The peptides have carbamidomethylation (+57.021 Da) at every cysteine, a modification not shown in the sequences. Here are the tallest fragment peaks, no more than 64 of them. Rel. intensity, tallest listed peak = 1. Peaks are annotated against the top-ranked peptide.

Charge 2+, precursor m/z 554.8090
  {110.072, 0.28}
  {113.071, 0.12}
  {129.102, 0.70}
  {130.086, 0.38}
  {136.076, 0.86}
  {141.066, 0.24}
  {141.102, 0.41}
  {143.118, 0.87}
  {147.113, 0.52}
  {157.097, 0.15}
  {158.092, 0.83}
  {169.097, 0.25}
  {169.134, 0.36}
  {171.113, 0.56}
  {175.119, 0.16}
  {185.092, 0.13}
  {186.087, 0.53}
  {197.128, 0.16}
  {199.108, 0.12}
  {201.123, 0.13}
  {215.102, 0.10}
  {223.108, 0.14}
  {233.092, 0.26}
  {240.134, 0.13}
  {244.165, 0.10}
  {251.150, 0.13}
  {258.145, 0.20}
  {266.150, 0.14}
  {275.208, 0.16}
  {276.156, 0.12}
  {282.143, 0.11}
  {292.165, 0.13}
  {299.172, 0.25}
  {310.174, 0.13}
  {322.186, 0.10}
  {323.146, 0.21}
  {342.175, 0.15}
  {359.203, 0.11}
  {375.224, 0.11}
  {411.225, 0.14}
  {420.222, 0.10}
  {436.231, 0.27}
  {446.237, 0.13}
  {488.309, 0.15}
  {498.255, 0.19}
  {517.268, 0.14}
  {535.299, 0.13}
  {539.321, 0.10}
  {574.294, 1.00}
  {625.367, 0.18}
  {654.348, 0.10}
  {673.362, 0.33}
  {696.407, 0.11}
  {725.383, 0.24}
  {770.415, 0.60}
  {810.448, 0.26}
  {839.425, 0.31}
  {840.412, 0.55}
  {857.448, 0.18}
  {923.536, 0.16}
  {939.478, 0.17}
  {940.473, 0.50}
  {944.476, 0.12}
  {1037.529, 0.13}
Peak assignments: H immonium at 110.072 | y1-H2O at 129.102 | y1-NH3 at 130.086 | y1 at 147.113 | a2 at 158.092 | b2 at 186.087 | y2-H2O at 258.145 | y2 at 276.156 | b3-NH3 at 282.143 | b3 at 299.172 | AHL internal at 322.186 | NAH internal at 323.146 | y3 at 375.224 | LNAH internal at 436.231 | y4 at 488.309 | y5 at 625.367 | y6 at 696.407 | y7 at 810.448 | y8 at 923.536
Candidate: NALNAHLVEK (prob. 0.99)
Modified residues: none; Intensity explained: 32%; Backbone bonds with an ion: 8 of 9; Protein match: Small ribosomal subunit protein uS2m (LOC118281913, A0A2H1W163); Location: 123-132; Species: Spodoptera frugiperda; Precursor neutral mass: 1107.603 Da; Stretches of unproven order: N1-A2

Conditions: Species listed for the study: Spodoptera frugiperda and Trichoplusia ni. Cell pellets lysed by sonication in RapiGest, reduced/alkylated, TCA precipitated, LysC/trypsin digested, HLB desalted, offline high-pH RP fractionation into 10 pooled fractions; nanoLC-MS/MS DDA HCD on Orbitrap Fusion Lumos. Experimental condition: strain: Sf21; material: cells; extract: tryptic peptides, high pH reversed-phase prefractionated; method: MaxQuant Andromeda peak list, HCD FTMS. Protein digestion was performed with trypsin. Note that fragments of known charge are reported as if singly charged.